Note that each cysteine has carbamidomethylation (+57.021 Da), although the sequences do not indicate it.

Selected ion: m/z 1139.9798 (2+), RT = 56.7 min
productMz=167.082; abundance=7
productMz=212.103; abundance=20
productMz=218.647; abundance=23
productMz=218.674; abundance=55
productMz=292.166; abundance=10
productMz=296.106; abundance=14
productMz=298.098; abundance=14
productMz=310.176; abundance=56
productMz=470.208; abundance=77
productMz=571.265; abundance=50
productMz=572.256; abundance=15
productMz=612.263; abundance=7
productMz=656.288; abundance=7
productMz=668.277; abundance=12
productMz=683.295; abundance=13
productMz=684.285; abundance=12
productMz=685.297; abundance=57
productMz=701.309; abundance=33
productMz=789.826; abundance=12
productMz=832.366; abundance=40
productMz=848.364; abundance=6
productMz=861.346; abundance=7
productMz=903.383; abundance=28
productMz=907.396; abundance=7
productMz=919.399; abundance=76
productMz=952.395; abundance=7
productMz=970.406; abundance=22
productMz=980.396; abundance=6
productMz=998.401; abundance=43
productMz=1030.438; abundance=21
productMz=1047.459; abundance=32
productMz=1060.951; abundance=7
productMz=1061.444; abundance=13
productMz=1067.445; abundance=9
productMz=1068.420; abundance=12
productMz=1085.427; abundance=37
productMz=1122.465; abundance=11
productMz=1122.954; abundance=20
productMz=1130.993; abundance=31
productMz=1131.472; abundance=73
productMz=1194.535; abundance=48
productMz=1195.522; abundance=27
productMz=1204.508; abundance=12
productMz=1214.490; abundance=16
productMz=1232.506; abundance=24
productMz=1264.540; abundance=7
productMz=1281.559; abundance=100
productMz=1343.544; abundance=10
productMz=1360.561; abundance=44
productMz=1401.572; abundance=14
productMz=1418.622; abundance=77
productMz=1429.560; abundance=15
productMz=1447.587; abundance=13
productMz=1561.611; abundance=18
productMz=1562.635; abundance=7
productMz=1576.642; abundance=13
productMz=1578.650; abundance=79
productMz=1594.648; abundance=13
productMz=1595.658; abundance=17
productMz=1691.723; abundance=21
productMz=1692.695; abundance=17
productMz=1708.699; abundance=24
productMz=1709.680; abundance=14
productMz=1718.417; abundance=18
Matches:
#1 ASAEDNLCHSFQSFNTCYK: 99%
PTMs: only the fixed ones; Chemical formula: C96H139N27O34S2; Calculated mass: 2277.9419 Da; Precursor mass error: +1.4 ppm; Matched intensity: 84%; Backbone bonds with an ion: 14 of 18; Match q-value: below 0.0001; From protein: Mitochondrial-processing peptidase subunit beta (UQCR-C1, Q9VFF0); Measured neutral mass: 2277.945 Da; Residues whose order the peaks leave open: A1-S2, A3-D5, Y18-K19
Ion assignments:
| m/z | ion |
|---|---|
| 310.176 | y2 |
| 470.208 | y3 |
| 571.265 | y4 |
| 685.297 | y5 |
| 832.366 | y6 |
| 919.399 | y7 |
| 1047.459 | y8 |
| 1194.535 | y9 |
| 1281.559 | y10 |
| 1418.622 | y11 |
| 1578.650 | y12 |
| 789.826 | y12++ |
| 1691.723 | y13 |
| 903.383 | y14++ |
| 1060.951 | y17++ |
| 701.309 | b7 |
| 861.346 | b8 |
| 998.401 | b9 |
| 1085.427 | b10 |
| 1232.506 | b11 |
| 1360.561 | b12 |
| 1447.587 | b13 |
| 1594.648 | b14 |
| 1708.699 | b15 |
| 292.166 | y2-H2O |
| 668.277 | y5-NH3 |
| 1030.438 | y8-NH3 |
| 1264.540 | y10-NH3 |
| 1401.572 | y11-NH3 |
| 1561.611 | y12-NH3 |
| 952.395 | y15-NH3++ |
| 212.103 | b3-H2O |
| 683.295 | b7-H2O |
| 684.285 | b7-NH3 |
| 980.396 | b9-H2O |
| 1068.420 | b10-NH3 |
| 1214.490 | b11-H2O |
| 1343.544 | b12-NH3 |
| 1429.560 | b13-H2O |
| 1576.642 | b14-H2O |
| 970.406 | a9 |
| 1204.508 | a11 |
| 1130.993 | parent-H2O++ |
| 1131.472 | parent-NH3++ |
| 298.098 | int(CH) |
| 1061.444 | y17++ isotope |
| 1595.658 | b14 isotope |

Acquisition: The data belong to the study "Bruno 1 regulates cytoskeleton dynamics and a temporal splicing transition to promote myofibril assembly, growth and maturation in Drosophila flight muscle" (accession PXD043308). Organism(s): Drosophila melanogaster. Sample conditions: material: flight muscle. Enzyme: trypsin. Acquisition: HCD on Q Exactive HF.